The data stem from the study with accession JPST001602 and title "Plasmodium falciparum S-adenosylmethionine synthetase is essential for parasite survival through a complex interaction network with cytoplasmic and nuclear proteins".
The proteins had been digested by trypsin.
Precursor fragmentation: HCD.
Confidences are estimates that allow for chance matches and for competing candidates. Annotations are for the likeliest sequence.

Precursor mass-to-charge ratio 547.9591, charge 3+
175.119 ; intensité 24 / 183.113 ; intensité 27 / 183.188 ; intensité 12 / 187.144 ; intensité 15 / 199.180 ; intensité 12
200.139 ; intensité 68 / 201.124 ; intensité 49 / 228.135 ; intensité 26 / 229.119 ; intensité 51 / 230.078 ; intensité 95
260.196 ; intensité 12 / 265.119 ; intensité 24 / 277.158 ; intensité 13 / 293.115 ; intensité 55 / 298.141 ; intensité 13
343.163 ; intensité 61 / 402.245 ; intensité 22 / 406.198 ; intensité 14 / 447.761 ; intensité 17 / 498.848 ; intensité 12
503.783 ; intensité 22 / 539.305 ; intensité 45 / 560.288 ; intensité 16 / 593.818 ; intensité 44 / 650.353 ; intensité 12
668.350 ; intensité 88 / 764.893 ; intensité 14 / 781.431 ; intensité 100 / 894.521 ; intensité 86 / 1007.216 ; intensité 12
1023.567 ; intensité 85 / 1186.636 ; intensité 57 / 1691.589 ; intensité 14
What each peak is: y1 = 175.119; y3 = 402.245; y4 = 539.305; y5 = 668.350; y6 = 781.431; y7 = 894.521; y7++ = 447.761; y8 = 1023.567; y9 = 1186.636; y9++ = 593.818; y10++ = 650.353; y12++ = 764.893; b2 = 229.119; b3 = 343.163; a2 = 201.124; internal-NI-CO = 200.139; internal-NI = 228.135; internal-DN = 230.078; internal-YE-CO = 265.119; internal-YE = 293.115; internal-IYE = 406.198
Peptide matches:
1. IDNIYEIIEHNLR	0.99
Modified residues: none
Formula: C73H116N20O23
Mass error: +2.0 ppm
Share of listed intensity explained: 85%
Bond coverage: 11 of 12
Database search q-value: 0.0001
Residues the ladder does not order: N11-L12